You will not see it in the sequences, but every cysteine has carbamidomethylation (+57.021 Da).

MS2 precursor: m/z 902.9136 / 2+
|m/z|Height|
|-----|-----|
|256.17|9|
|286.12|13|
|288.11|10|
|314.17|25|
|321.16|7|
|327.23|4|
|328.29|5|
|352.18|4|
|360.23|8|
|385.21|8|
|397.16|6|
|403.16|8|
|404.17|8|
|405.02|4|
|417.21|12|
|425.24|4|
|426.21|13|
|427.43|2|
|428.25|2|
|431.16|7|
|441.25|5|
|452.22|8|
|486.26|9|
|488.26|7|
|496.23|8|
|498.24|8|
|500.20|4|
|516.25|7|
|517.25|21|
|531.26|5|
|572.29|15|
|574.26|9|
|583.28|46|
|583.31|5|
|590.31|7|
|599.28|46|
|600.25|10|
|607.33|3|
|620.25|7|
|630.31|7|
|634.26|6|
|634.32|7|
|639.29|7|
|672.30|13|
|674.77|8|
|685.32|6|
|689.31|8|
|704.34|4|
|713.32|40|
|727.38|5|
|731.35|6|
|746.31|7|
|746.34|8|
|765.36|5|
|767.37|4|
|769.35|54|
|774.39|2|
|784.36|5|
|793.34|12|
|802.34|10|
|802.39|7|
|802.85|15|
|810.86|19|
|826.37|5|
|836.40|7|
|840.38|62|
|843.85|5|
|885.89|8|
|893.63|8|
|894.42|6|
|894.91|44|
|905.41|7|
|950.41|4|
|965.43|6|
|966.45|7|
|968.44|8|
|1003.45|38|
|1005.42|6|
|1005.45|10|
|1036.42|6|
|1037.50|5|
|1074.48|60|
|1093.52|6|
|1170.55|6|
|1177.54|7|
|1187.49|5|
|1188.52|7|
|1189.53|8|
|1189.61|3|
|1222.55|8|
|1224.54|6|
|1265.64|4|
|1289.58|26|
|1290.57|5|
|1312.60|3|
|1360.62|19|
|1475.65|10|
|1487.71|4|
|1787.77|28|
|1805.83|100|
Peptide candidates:
1. LAEMATNAYAGESASYR - high
PTMs: none | Precursor error: +1.6 ppm | Cleavages seen: 11 of 16 | Source protein: Acyl-CoA dehydrogenase (SAMN05444388_102312, A0A1M5IYV0) | Organism: Flavobacterium johnsoniae | Order not shown by the fragments: L1-A2, S13-R17
Annotated peaks: 583.28 y(5); 769.35 y(7); 840.38 y(8); 1003.45 y(9); 1074.48 y(10); 1188.52 y(11); 1289.58 y(12); 1360.62 y(13); 746.34 y(14)²⁺; 810.86 y(15)²⁺; 314.17 b(3); 516.25 b(5); 731.35 b(7); 802.39 b(8); 965.43 b(9); 1093.52 b(11); 1222.55 b(12); 321.16 y(2)-NH3; 672.30 y(13)-NH3²⁺; 802.34 y(15)-NH3²⁺; 498.24 b(5)-H2O; 599.28 b(6)-H2O; 713.32 b(7)-H2O; 784.36 b(8)-H2O; 802.85 y(15)-NH3²⁺ M+1; 1189.53 y(11) M+1

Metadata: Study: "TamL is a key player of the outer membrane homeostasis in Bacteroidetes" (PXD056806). The sample was taken from Flavobacterium johnsoniae. Conditions of this sample: medium: CYE medium. Proteolysis: trypsin. For these measurements the instrument was timsTOF Pro.